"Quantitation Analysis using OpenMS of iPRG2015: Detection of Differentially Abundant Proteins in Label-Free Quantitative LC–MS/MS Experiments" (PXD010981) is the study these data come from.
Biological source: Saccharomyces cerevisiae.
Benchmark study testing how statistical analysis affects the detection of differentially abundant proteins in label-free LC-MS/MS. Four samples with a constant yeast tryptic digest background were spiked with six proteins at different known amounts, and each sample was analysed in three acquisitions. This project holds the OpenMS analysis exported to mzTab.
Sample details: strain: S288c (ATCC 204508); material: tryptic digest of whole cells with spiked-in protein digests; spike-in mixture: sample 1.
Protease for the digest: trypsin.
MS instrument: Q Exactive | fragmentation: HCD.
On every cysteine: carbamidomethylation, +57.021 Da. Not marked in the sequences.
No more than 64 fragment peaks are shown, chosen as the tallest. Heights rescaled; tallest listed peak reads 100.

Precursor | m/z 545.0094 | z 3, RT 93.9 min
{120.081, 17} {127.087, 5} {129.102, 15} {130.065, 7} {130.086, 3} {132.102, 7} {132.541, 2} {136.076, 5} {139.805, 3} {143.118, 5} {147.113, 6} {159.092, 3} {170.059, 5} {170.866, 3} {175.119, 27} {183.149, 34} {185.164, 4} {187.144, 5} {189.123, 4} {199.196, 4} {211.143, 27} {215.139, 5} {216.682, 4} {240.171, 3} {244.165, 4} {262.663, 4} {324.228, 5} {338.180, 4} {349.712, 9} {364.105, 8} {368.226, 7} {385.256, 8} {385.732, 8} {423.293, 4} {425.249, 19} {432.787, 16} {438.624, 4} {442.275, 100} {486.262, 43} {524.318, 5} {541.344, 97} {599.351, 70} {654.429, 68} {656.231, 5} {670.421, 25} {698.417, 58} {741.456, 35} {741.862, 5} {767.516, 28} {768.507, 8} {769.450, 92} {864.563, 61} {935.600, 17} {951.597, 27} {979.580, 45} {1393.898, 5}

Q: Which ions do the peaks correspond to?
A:
y_1	175.12
y_3	385.26
y_4	442.28
y_5	541.34
y_6	654.43
y_7	767.52
y_8	864.56
y_8^2+	432.79
y_9	935.60
b_4	486.26
b_5	599.35
b_6	698.42
b_6^2+	349.71
b_7	769.45
b_9	979.58
y_3-NH3	368.23
y_4-NH3	425.25
y_5-NH3	524.32
y_5-NH3^2+	262.66
b_2-NH3^2+	127.09
a_6	670.42
a_7	741.46
a_9	951.60
internal-PL-CO	183.15
internal-PL	211.14
internal-PLL	324.23
internal-PLLV	423.29

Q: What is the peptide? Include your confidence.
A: RLSEIVAPLLVGPIR (almost certain)

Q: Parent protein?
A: Pumilio homology domain family member 4 (PUF4, P25339), residues 858 to 872.

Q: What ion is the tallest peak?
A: Assignment for m/z 442.275: y_4, i.e. the last 4 residues (GPIR), charge 1+.

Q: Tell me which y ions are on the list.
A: y1, y3, y4, y5, y6, y7, y8 and y9.